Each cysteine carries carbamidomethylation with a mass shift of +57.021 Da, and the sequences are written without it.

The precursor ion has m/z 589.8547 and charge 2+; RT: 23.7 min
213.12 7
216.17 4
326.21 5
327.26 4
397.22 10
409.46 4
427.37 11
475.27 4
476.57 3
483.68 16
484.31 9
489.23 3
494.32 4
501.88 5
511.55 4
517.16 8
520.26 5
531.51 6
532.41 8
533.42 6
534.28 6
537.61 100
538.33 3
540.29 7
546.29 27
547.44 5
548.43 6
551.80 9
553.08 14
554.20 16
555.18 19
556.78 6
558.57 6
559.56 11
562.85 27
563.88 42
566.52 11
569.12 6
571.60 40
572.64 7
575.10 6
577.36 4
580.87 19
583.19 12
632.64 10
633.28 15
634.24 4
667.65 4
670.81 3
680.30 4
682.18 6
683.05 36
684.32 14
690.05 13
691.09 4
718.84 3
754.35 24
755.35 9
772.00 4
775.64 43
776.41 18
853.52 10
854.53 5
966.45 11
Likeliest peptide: VLLVAHGNSIR
Estimated confidence: confident, 99%
Theoretical neutral mass: 1177.6931 Da; Precursor error: +1.4 ppm; Backbone bonds with an ion: 7 of 10; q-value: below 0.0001; From protein: 2,3-bisphosphoglycerate-dependent phosphoglycerate mutase (gpmA, A0ABT5UQN3); Residues: 176-186; Organism: Eubacterium limosum; Precursor neutral mass: 1177.695 Da; Residues whose order the peaks leave open: N8-R11
Explained peaks: 489.23 -> y4; 546.29 -> y5; 683.05 -> y6; 754.35 -> y7; 853.52 -> y8; 427.37 -> y8++; 966.45 -> y9; 483.68 -> y9++; 540.29 -> y10++; 213.12 -> b2; 326.21 -> b3; 633.28 -> b6; 397.22 -> a4; 580.87 -> parent-H2O++; 547.44 -> y5 13C; 634.24 -> b6 13C; 755.35 -> y7 13C; 854.53 -> y8 13C

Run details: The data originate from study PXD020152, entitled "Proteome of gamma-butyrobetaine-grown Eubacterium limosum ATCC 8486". Species sampled: Eubacterium limosum. Sample conditions: strain: ATCC 8486; genome: CP019962.1; material: cells; treatment: gamma-butyrobetaine as growth substrate; dose: 50 mM; medium: defined anaerobic low salt medium. Enzymatic digestion was performed using trypsin. Analysis was carried out on Orbitrap Fusion. The fragment scans are low resolution (about ±0.5 m/z).